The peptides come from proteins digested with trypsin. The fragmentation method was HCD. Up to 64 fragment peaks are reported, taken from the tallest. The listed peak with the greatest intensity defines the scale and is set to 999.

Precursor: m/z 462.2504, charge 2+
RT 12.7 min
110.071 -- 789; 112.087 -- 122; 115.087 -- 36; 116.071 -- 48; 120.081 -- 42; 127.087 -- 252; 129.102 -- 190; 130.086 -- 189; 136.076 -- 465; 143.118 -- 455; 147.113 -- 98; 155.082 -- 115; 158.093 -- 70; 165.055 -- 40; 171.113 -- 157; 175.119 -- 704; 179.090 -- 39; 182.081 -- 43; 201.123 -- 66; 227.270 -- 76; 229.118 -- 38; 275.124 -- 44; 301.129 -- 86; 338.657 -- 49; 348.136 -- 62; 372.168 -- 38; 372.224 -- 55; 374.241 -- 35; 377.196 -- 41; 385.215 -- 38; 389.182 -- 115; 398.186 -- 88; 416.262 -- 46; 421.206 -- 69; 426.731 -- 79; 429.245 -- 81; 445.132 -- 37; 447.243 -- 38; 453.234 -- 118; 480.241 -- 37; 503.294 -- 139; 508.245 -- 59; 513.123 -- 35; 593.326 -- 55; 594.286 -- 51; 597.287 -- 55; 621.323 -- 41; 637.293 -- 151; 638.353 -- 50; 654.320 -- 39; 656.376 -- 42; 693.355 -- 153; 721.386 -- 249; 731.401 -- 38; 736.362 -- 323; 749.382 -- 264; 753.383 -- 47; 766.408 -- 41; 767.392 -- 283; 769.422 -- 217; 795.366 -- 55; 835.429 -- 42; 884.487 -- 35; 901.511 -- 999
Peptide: AVVESIQR and a sodium ion in place of a proton (+21.982 Da), position not fixed by the fragments
How sure: 90%
Fragment annotation: Imm-R-NH3 (112.087) | a2 (143.118) | y1-NH3 (158.093) | b2 (171.113) | y1 (175.119) | y6^2 (377.196) | y3 (416.262) | b4 (421.206) | y7^2 (426.731) | y4 (503.294) | a6 (593.326) | b6 (621.323) | y5-NH3 (637.293) | y5 (654.320) | a7 (721.386) | y6-NH3 (736.362) | b7 (749.382) | y6 (753.383) | y7-NH3 (835.429)